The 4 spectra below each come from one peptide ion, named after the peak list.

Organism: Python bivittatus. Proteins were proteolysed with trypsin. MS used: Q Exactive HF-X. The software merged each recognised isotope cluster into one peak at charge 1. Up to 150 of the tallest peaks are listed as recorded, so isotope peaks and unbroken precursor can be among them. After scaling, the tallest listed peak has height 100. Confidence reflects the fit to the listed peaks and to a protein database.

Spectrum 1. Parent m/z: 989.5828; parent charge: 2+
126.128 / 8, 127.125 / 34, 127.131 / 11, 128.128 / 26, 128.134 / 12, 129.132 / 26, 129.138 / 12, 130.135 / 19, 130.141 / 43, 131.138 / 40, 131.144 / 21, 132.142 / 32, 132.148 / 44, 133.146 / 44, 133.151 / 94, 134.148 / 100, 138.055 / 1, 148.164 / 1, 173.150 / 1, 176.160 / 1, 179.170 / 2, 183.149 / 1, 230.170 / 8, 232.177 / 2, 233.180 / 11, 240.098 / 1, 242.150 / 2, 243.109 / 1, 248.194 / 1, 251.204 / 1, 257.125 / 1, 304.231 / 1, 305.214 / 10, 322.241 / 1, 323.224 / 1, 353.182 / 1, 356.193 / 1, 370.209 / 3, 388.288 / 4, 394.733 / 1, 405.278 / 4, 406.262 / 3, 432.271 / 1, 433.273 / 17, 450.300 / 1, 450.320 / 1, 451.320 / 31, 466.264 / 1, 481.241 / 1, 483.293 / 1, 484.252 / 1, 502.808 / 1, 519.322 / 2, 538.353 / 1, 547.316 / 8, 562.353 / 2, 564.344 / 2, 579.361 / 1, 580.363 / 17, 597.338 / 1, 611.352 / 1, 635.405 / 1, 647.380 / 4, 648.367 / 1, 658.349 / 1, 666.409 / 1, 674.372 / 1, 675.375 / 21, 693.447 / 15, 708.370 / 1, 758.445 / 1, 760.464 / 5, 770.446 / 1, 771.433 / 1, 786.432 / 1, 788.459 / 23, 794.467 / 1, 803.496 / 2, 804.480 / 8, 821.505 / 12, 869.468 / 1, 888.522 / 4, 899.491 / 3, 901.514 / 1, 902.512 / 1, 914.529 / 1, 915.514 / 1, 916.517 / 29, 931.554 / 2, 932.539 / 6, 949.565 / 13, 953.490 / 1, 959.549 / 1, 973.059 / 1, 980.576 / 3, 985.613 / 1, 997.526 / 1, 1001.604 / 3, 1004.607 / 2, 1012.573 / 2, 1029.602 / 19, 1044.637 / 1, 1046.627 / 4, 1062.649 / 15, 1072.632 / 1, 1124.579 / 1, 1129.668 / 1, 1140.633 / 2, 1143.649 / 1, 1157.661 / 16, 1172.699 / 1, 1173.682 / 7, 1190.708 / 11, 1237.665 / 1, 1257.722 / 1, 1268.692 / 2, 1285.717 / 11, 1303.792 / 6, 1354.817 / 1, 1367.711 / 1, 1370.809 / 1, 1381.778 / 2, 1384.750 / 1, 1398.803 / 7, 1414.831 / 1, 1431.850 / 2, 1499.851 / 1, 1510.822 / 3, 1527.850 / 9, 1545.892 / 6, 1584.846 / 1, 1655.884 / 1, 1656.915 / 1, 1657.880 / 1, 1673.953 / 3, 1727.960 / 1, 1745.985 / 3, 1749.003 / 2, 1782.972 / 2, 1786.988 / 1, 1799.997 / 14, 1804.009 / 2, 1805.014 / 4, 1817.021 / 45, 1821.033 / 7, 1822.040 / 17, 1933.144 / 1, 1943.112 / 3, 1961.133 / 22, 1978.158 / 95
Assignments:
reporter ion 126.128
reporter ion 127.125
reporter ion 127.131
reporter ion 128.128
reporter ion 128.134
reporter ion 129.132
reporter ion 129.138
reporter ion 130.135
reporter ion 130.141
reporter ion 131.138
reporter ion 131.144
reporter ion 132.142
reporter ion 132.148
reporter ion 133.146
reporter ion 133.151
reporter ion 134.148
int QL 242.150
int NQ 243.109
int QQ 257.125
cleaved tag 305.214
int NQL 356.193
int QLQ 370.209
a1+ 405.278
b1+ 433.273
y1+ 451.320
int QLQL 483.293
int NQLQ 484.252
a2+ 519.322
b2+ 547.316
y2-H2O+ 562.353
y2+ 580.363
a3+ 647.380
b3-NH3+ 658.349
b3+ 675.375
y3+ 693.447
a4+ 760.464
b4-H2O+ 770.446
b4-NH3+ 771.433
b4+ 788.459
y4-H2O+ 803.496
y4-NH3+ 804.480
y4+ 821.505
a5+ 888.522
b5-NH3+ 899.491
b5+ 916.517
y5-H2O+ 931.554
y5-NH3+ 932.539
y5+ 949.565
parent-H2O++ 980.576
a6+ 1001.604
b6-NH3+ 1012.573
b6+ 1029.602
y6-H2O+ 1044.637
y6+ 1062.649
a7+ 1129.668
b7-NH3+ 1140.633
b7+ 1157.661
y7-H2O+ 1172.699
y7-NH3+ 1173.682
y7+ 1190.708
a8+ 1257.722
b8-NH3+ 1268.692
b8+ 1285.717
y8+ 1303.792
a9+ 1370.809
b9-NH3+ 1381.778
b9+ 1398.803
y9-NH3+ 1414.831
y9+ 1431.850
a10+ 1499.851
b10-NH3+ 1510.822
b10+ 1527.850
y10+ 1545.892
parent+ 1978.158
Possible identities:
#1 [+304.2071]-QNQLQLQQLEK[+304.2071], confident
Molecular formula: C74[13C]14H150N20[15N]4O26
Calculated mass: 1977.1504 Da
Matched intensity: 83%

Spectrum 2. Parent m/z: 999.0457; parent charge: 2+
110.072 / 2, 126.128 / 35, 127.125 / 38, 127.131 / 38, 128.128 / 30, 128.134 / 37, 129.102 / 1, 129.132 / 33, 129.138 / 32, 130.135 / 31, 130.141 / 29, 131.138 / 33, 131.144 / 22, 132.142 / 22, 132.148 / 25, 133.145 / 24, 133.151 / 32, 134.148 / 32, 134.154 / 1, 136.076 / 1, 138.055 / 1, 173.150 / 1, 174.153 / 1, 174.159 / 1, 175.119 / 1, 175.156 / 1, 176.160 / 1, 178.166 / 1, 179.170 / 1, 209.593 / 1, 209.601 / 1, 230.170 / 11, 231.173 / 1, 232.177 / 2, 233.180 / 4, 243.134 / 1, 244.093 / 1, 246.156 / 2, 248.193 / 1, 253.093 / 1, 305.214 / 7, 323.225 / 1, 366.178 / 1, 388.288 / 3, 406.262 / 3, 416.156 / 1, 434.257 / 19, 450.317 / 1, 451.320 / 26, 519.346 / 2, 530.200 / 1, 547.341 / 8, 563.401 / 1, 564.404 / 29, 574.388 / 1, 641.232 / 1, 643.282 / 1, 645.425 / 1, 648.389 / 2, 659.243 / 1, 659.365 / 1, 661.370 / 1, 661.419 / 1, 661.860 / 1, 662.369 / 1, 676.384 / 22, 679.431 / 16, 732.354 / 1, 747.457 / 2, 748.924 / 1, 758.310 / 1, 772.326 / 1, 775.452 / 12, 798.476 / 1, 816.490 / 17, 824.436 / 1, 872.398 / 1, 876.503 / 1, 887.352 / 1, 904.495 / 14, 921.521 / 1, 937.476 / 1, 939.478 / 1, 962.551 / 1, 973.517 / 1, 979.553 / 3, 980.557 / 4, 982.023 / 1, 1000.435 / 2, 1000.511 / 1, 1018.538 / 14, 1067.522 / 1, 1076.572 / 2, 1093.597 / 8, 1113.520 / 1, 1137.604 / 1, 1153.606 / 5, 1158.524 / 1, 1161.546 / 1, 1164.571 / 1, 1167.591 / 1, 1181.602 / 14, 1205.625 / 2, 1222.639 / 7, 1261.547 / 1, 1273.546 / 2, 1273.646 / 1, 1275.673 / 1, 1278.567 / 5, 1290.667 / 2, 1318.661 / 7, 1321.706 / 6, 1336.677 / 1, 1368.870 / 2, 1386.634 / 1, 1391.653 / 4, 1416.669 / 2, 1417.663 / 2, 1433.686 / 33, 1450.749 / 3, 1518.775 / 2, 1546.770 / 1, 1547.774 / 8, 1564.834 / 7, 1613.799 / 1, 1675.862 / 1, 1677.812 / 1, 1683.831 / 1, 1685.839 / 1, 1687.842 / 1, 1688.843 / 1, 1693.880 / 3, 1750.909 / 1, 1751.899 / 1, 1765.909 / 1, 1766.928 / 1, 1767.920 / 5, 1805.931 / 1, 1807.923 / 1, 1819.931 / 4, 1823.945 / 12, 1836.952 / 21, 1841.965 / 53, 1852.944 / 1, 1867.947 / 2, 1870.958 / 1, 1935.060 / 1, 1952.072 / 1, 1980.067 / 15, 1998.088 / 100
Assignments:
imm(H) 110.072
reporter ion 126.128
reporter ion 127.125
reporter ion 127.131
reporter ion 128.128
reporter ion 128.134
reporter ion 129.132
reporter ion 129.138
reporter ion 130.135
reporter ion 130.141
reporter ion 131.138
reporter ion 131.144
reporter ion 132.142
reporter ion 132.148
reporter ion 133.145
reporter ion 133.151
reporter ion 134.148
reporter ion 134.154
imm(Y) 136.076
int LE 243.134
int EN 244.093
int HD 253.093
cleaved tag 305.214
int HDI 366.178
a1+ 406.262
int YHD 416.156
b1+ 434.257
y1+ 451.320
a2+ 519.346
int NYHD 530.200
b2+ 547.341
y2+ 564.404
a3+ 648.389
y3-H2O+ 661.419
b3+ 676.384
y3+ 679.431
a4+ 747.457
b4+ 775.452
y4-H2O+ 798.476
y4+ 816.490
a5+ 876.503
b5+ 904.495
y5+ 979.553
b6+ 1018.538
y6-NH3+ 1076.572
y6+ 1093.597
a7+ 1153.606
b7-NH3+ 1164.571
b7+ 1181.602
y7+ 1222.639
a8+ 1290.667
b8+ 1318.661
y8+ 1321.706
b9-NH3+ 1416.669
b9-NH3+ M+1 1417.663
b9+ 1433.686
y9+ 1450.749
a10+ 1518.775
b10+ 1546.770
Possible identities:
#1 [+304.2071]-ELEVENYHDIK[+304.2071], confident
Molecular formula: C77[13C]14H143N17[15N]4O28
Calculated mass: 1996.0763 Da
Matched intensity: 71%

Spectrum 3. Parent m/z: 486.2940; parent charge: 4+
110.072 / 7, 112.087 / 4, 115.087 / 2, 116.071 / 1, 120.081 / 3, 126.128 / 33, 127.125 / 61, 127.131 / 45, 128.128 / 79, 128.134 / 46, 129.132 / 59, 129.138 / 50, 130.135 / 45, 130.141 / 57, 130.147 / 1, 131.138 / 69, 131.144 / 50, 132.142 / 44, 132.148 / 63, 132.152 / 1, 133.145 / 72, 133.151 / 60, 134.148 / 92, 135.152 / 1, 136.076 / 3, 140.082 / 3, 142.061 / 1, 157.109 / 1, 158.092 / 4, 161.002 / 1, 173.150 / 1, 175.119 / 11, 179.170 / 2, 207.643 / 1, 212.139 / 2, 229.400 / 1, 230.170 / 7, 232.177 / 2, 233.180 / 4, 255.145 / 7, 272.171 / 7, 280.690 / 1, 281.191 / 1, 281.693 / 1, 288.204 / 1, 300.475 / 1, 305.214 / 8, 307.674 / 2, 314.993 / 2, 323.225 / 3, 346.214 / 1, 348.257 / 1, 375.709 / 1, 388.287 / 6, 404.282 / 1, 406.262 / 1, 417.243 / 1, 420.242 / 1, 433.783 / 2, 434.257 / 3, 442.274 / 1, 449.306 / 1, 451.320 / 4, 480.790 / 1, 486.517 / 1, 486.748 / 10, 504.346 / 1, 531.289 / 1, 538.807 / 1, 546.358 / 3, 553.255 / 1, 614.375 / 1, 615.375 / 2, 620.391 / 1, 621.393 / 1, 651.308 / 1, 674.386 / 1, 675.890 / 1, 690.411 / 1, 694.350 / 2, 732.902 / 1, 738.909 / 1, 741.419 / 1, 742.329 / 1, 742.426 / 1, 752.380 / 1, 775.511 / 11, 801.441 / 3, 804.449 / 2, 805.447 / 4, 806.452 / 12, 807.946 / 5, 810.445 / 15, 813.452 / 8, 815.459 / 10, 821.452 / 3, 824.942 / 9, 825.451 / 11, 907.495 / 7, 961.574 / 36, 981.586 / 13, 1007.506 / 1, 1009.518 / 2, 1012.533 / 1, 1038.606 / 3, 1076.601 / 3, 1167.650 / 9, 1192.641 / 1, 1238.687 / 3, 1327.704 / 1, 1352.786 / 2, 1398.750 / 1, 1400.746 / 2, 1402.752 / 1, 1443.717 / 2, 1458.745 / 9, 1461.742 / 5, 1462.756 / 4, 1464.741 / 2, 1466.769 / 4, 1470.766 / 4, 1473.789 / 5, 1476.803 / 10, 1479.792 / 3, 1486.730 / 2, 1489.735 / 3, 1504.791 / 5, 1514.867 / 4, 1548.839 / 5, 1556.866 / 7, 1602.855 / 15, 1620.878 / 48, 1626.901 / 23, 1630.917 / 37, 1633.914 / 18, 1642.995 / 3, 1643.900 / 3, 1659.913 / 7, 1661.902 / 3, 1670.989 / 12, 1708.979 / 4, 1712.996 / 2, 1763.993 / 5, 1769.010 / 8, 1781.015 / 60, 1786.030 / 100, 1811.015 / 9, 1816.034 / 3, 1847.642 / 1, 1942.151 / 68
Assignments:
imm(R-NH3) 112.087
reporter ion 126.128
reporter ion 127.125
reporter ion 127.131
reporter ion 128.128
reporter ion 128.134
reporter ion 129.132
reporter ion 129.138
reporter ion 130.135
reporter ion 130.141
reporter ion 130.147
reporter ion 131.138
reporter ion 131.144
reporter ion 132.142
reporter ion 132.148
reporter ion 132.152
reporter ion 133.145
reporter ion 133.151
reporter ion 134.148
reporter ion 135.152
y1-H2O+ 157.109
y1-NH3+ 158.092
y1+ 175.119
y2-NH3+ 255.145
y2+ 272.171
cleaved tag 305.214
a1+ 406.262
b2++ 433.783
b1+ 434.257
y7++ 538.807
y4+ 775.511
y6+ 961.574
b3+ 981.586
b4+ 1038.606
y7+ 1076.601
b5+ 1167.650
b6+ 1238.687
a7+ 1642.995
b7+ 1670.989
parent+ 1942.151
Possible identities:
#1 [+304.2071]-EK[+304.2071]DGEAK[+304.2071]PR, confident
Molecular formula: C66[13C]21H147N17[15N]6O25
Calculated mass: 1941.1465 Da
Matched intensity: 64%

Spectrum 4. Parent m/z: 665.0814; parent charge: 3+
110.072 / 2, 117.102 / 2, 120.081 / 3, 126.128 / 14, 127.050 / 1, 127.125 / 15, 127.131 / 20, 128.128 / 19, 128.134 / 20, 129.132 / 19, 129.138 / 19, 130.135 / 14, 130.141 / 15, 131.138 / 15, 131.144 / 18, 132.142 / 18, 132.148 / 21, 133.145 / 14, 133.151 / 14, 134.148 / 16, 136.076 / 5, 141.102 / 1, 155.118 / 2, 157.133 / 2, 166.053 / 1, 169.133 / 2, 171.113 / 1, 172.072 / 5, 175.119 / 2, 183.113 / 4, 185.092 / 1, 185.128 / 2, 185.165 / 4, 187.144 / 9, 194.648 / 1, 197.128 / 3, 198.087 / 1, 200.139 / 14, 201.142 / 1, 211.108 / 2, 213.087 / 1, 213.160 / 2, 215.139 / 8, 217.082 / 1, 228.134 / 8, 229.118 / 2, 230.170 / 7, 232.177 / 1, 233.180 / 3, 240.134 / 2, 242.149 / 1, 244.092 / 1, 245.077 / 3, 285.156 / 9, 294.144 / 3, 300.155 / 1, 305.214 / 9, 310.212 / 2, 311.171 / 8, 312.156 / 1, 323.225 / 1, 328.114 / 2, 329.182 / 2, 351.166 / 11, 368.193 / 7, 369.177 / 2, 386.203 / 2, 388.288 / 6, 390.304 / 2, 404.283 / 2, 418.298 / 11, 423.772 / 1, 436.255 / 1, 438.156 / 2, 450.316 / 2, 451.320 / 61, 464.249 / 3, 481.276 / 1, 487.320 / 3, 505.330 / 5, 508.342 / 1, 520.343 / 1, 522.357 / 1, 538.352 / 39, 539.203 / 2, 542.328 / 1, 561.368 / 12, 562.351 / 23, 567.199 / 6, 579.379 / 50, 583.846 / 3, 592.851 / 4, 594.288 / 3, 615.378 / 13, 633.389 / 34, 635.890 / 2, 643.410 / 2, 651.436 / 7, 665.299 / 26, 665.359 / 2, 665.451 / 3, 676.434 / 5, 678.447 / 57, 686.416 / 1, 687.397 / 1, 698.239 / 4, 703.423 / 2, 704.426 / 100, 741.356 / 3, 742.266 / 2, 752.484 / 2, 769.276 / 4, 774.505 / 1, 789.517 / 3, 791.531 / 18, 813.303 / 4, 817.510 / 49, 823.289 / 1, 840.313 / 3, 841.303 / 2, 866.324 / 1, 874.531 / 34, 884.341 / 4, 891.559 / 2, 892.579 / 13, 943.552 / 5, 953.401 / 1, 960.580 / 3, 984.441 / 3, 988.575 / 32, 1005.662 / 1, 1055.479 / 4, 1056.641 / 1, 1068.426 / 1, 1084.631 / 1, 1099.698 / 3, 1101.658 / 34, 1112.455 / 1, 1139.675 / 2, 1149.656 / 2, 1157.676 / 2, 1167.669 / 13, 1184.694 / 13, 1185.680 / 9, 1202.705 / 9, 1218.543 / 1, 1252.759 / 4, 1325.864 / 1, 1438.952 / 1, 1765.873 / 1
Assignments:
reporter ion 126.128
reporter ion 127.125
reporter ion 127.131
reporter ion 128.128
reporter ion 128.134
reporter ion 129.132
reporter ion 129.138
reporter ion 130.135
reporter ion 130.141
reporter ion 131.138
reporter ion 131.144
reporter ion 132.142
reporter ion 132.148
reporter ion 133.145
reporter ion 133.151
reporter ion 134.148
int AL-CO 157.133
int LG 171.113
int GN 172.072
int AL 185.128
int IV-CO 185.165
int LT-CO 187.144
int LT-H2O 197.128
int NL-CO 200.139
int NL-CO M+1 201.142
int IV 213.160
int LT 215.139
int NL 228.134
int ALG 242.149
int LGN 285.156
cleaved tag 305.214
int NLT-H2O 311.171
int NLT 329.182
int GNLT 386.203
a1+ 390.304
b1+ 418.298
y1+ 451.320
b2-H2O+ 487.320
b2+ 505.330
y2-H2O+ 561.368
y2-NH3+ 562.351
y2+ 579.379
b3-H2O+ 615.378
b3+ 633.389
a4+ 676.434
y3+ 678.447
b4-H2O+ 686.416
b4-NH3+ 687.397
b4+ 704.426
y4-NH3+ 774.505
a5+ 789.517
y4+ 791.531
b5+ 817.510
b6+ 874.531
y5+ 892.579
a7+ 960.580
b7+ 988.575
y6+ 1005.662
b8-NH3+ 1084.631
b8+ 1101.658
b9-H2O+ 1184.694
b9-NH3+ 1185.680
b9+ 1202.705
Possible identities:
#1 [+304.2071]-LSQALGNLTIVQK[+304.2071], confident
Molecular formula: C77[13C]14H159N19[15N]4O25
Calculated mass: 1992.2229 Da
Matched intensity: 77%